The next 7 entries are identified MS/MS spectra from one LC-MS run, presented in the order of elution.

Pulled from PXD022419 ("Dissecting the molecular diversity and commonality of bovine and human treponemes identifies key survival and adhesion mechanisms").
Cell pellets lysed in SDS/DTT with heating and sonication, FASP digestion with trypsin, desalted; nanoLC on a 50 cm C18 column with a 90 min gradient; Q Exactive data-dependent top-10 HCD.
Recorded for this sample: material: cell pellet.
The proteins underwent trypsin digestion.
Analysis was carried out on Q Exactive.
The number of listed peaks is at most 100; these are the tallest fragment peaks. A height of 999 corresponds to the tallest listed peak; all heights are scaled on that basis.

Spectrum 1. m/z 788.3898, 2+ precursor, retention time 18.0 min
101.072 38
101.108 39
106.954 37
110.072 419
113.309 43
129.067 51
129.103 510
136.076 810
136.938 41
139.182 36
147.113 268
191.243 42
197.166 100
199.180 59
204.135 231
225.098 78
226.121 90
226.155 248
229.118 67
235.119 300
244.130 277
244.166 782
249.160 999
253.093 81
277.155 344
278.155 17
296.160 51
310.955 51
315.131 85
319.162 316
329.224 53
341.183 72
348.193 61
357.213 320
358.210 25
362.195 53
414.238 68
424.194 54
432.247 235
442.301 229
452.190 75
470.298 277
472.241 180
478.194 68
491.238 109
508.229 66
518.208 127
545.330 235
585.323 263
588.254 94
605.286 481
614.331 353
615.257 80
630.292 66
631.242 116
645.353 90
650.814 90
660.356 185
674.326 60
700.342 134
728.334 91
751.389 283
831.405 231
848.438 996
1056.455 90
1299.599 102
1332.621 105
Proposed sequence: IYAGADHPHGAQNPK [0.99]
What each peak is: 249.160 -> a(2), 848.438 -> y(8), 136.076 -> immonium Y, 244.166 -> y(2), 129.103 -> y(1)-18, 110.072 -> immonium H, 614.331 -> y(6), 277.155 -> b(2), 235.119 -> int. HP, 751.389 -> y(7), 147.113 -> y(1), 226.155 -> y(2)-18, 831.405 -> y(8)-17, 700.342 -> a(7), 491.238 -> int. PHGAQ, 1332.621 -> b(13), 728.334 -> b(7), 315.131 -> int. AGAD, 253.093 -> int. DH, 225.098 -> int. DH-28, 341.183 -> y(3)-17, 348.193 -> b(3), 129.067 -> int. AG, 101.108 -> immonium K, 101.072 -> immonium Q, 358.210 -> y(3)

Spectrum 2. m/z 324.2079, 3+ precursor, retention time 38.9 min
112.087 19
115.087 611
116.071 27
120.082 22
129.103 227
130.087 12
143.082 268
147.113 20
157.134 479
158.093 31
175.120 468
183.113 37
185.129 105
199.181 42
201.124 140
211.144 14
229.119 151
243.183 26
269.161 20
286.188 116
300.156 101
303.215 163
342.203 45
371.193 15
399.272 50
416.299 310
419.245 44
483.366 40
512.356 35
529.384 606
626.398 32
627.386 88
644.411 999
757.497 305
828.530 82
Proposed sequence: AAALDLLKR [0.99]
What each peak is: 644.411 -> y(5), 115.087 -> a(2), 529.384 -> y(4), 157.134 -> int. AL-28, 175.120 -> y(1), 416.299 -> y(3), 757.497 -> y(6), 143.082 -> b(2), 303.215 -> y(2), 229.119 -> int. LD, 201.124 -> int. LD-28, 286.188 -> y(2)-17, 185.129 -> int. AL, 300.156 -> int. ALD, 627.386 -> y(5)-17, 828.530 -> y(7), 399.272 -> y(3)-17, 342.203 -> int. LDL, 512.356 -> y(4)-17, 626.398 -> y(5)-18, 158.093 -> y(1)-17, 112.087 -> immonium R-17, 371.193 -> int. AALD

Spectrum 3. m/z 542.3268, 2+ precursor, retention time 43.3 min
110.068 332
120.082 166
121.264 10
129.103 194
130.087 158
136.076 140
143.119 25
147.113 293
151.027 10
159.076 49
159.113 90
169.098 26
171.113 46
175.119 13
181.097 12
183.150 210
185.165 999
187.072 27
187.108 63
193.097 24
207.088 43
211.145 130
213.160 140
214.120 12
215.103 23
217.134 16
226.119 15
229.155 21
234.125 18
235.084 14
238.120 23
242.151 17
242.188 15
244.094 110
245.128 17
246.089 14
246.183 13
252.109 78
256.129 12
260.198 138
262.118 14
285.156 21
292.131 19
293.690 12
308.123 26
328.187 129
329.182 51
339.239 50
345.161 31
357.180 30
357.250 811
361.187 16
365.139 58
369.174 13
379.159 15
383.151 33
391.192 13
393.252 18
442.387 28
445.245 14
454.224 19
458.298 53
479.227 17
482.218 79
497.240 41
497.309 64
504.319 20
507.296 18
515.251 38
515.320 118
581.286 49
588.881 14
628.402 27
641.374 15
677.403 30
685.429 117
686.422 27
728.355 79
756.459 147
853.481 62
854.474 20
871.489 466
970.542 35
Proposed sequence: LVDAGLGTPLK [0.99]
What each peak is: 185.165 -> a(2), 357.250 -> y(3), 871.489 -> y(9), 147.113 -> y(1), 183.150 -> int. PL-28, 129.103 -> y(1)-18, 130.087 -> y(1)-17, 756.459 -> y(8), 213.160 -> b(2), 260.198 -> y(2), 211.145 -> int. PL, 328.187 -> b(3), 515.320 -> y(5), 685.429 -> y(7), 244.094 -> int. DAG, 497.309 -> y(5)-18, 187.108 -> int. VD-28, 853.481 -> y(9)-18, 458.298 -> y(4), 329.182 -> int. GLGT, 339.239 -> y(3)-18, 159.076 -> int. GT, 171.113 -> int. GL, 357.180 -> int. DAGL, 628.402 -> y(6), 187.072 -> int. DA, 143.119 -> int. GL-28, 238.120 -> int. GTP-18, 215.103 -> int. VD, 242.151 -> int. AGL, 242.188 -> y(2)-18, 256.129 -> int. GTP

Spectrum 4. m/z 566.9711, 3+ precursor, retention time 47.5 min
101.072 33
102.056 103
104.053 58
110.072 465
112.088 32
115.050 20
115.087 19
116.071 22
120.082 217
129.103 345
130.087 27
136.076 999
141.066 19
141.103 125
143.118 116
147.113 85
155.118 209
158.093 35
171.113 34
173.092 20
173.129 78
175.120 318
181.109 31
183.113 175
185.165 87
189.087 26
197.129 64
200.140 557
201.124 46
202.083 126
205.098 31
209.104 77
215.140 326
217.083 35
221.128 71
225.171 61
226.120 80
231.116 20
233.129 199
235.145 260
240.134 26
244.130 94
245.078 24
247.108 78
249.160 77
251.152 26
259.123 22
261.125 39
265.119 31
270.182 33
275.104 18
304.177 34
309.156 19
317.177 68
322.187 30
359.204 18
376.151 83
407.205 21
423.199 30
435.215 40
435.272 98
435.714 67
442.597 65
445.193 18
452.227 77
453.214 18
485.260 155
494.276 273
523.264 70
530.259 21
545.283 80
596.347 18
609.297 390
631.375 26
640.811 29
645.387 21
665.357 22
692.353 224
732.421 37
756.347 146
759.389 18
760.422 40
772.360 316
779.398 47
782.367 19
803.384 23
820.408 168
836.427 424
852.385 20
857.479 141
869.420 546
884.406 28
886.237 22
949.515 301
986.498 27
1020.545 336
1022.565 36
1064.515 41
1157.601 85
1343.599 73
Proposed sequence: NISNIHAIGGGTEFLR [0.98]
What each peak is: 200.140 -> a(2), 110.072 -> immonium H, 836.427 -> y(8), 1020.545 -> y(10), 175.120 -> y(1), 949.515 -> y(9), 120.082 -> immonium F, 102.056 -> immonium E, 435.272 -> y(3), 1157.601 -> y(11), 452.227 -> int. SNIH, 779.398 -> y(7), 158.093 -> y(1)-17, 112.088 -> immonium R-17, 322.187 -> int. IHA, 665.357 -> y(5)

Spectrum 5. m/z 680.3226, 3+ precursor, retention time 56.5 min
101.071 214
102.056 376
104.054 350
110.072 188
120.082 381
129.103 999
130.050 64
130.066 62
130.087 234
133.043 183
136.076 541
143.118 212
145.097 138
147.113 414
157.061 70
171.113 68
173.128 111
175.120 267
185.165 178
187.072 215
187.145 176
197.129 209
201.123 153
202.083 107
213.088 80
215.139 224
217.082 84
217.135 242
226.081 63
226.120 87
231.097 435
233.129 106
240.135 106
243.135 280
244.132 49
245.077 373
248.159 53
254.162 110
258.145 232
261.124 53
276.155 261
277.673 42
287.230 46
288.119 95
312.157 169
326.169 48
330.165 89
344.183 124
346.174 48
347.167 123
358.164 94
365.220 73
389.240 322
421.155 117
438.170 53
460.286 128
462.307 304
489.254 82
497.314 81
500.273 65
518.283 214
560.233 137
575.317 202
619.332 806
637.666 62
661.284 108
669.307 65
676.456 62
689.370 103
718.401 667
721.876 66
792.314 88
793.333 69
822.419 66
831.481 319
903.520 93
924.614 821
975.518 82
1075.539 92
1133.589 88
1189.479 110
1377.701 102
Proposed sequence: NSDKDTMTADELVTELEK [0.99]
What each peak is: 129.103 -> y(1)-18, 619.332 -> y(5), 718.401 -> y(6), 147.113 -> y(1), 102.056 -> immonium E, 104.054 -> immonium M, 389.240 -> y(3), 831.481 -> y(7), 276.155 -> y(2), 130.087 -> y(1)-17, 258.145 -> y(2)-18, 518.283 -> y(4), 312.157 -> int. VTE-18, 560.233 -> b(5), 344.183 -> int. TEL, 661.284 -> b(6), 202.083 -> b(2), 288.119 -> int. TAD, 358.164 -> int. DEL, 330.165 -> int. VTE, 792.314 -> b(7), 500.273 -> y(4)-18, 326.169 -> int. TEL-18

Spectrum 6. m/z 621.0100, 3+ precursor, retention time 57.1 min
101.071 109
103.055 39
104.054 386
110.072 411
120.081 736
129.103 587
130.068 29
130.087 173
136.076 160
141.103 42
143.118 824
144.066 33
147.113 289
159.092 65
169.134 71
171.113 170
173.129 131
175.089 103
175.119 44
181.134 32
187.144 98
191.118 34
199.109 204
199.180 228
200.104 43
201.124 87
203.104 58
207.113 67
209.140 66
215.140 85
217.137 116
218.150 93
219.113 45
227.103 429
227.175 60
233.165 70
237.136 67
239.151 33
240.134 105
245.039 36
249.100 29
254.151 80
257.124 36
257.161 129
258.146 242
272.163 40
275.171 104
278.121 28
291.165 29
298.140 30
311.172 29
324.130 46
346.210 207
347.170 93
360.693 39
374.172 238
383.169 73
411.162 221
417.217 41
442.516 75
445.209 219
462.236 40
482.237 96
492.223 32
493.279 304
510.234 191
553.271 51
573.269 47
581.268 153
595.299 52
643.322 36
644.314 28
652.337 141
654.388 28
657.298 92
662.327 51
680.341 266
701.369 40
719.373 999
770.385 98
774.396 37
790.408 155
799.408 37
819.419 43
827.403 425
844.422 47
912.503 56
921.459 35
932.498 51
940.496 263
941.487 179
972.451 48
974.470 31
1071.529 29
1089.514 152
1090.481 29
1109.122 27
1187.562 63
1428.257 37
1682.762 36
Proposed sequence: GLTIFGPDKISAQLEGSK [0.90]
What each peak is: 143.118 -> a(2), 120.081 -> immonium F, 129.103 -> y(1)-18, 147.113 -> y(1), 258.146 -> y(5)-18^2+, 130.087 -> y(1)-17, 171.113 -> b(2), 101.071 -> immonium Q, 254.151 -> b(3)-18, 932.498 -> y(9), 819.419 -> y(8), 272.163 -> b(3), 291.165 -> y(3), 644.314 -> y(6)-17
Another precursor seems to contribute: GLSGEHVFLMAPEFAQK, 3+, precursor 620.99. Ions: 275.171 -> y(2), 346.210 -> y(3), 493.279 -> y(4), 581.268 -> b(6), 680.341 -> b(7), 719.373 -> y(6), 790.408 -> y(7), 827.403 -> b(8), 1071.529 -> b(10)

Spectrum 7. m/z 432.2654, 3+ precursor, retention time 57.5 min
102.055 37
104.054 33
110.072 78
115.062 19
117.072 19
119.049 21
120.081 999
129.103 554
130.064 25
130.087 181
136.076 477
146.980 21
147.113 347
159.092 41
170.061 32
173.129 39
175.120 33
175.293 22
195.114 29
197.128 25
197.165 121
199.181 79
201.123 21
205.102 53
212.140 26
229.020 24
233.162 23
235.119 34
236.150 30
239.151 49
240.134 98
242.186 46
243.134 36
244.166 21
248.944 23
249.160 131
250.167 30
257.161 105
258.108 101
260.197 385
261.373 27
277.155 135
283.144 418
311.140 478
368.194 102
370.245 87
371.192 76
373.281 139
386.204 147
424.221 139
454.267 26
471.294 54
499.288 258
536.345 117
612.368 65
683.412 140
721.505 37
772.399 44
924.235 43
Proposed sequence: KQEIIFYILK [0.99]
What each peak is: 120.081 -> immonium F, 129.103 -> y(1)-18, 311.140 -> int. FY, 136.076 -> immonium Y, 283.144 -> int. FY-28, 260.197 -> y(2), 147.113 -> y(1), 499.288 -> b(4), 130.087 -> y(1)-17, 386.204 -> b(3), 683.412 -> y(5), 424.221 -> int. IFY, 373.281 -> y(3), 277.155 -> int. YI, 249.160 -> int. YI-28, 536.345 -> y(4), 257.161 -> b(2), 368.194 -> b(3)-18, 258.108 -> int. QE, 240.134 -> b(2)-17, 371.192 -> int. QEI, 612.368 -> b(5), 471.294 -> a(4), 239.151 -> b(2)-18, 242.186 -> y(2)-18, 102.055 -> immonium E, 243.134 -> int. EI